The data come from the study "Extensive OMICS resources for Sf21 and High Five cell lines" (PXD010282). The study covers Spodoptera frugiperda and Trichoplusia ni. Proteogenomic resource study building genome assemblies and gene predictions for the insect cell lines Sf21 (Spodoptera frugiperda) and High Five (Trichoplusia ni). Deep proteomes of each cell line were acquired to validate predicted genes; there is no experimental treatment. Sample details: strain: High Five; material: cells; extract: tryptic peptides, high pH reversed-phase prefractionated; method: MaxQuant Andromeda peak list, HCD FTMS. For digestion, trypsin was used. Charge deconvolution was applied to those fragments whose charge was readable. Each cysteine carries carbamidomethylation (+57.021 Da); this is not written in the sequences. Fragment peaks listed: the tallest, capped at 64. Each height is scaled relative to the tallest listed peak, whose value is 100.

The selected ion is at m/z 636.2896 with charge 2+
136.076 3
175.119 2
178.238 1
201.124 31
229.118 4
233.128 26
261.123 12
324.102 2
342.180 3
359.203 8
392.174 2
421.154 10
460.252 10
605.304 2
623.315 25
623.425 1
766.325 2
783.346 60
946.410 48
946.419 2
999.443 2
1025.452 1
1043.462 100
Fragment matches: y_1 at 175.12; y_3 at 359.20; y_4 at 460.25; y_5 at 623.32; y_6 at 783.35; y_6(2+) at 392.17; y_7 at 946.41; y_8 at 1043.46; b_2 at 229.12; y_3-NH3 at 342.18; y_5-H2O at 605.30; y_6-NH3 at 766.33; y_8-H2O at 1025.45; a_2 at 201.12; internal-PY-CO at 233.13; internal-PY at 261.12; internal-YC at 324.10; internal-PYC at 421.15; immonium Y at 136.08
Top hit: DIPYCYTPSR
Probability correct: 99%
Alternative assignments: none
PTMs: only the fixed ones; Formula: C56H82N14O18S; Intensity explained: 98%; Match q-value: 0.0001; Neutral mass: 1270.565 Da; Order not shown by the fragments: D1-I2, P8-S9